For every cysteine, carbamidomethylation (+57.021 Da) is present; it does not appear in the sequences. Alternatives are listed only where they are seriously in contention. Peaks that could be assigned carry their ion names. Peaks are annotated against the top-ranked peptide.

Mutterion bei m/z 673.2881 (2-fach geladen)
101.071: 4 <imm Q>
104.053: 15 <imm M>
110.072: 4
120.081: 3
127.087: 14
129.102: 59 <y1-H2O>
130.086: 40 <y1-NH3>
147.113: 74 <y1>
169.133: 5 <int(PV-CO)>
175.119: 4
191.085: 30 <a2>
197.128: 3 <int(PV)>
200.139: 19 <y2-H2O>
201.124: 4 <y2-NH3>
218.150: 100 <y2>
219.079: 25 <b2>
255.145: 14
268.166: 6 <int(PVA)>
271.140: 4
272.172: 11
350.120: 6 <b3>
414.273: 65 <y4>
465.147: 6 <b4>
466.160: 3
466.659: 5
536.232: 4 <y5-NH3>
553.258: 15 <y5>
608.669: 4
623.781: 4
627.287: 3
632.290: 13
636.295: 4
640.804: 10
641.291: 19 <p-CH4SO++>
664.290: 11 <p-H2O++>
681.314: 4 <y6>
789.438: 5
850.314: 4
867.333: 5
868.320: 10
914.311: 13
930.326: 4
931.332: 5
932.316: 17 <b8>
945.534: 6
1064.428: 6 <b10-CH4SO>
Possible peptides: {"M[Oxidation]AMDSLQDPVAK, carrying an aluminium ion in place of three protons (+23.958 Da) at an undetermined site": "probable"}
Observed mass: 1344.562 Da

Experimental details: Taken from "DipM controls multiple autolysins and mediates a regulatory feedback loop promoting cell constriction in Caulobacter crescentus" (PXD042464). Source species: Caulobacter vibrioides. The digestion used trypsin. Instrument = Q Exactive Plus; fragmentation = HCD.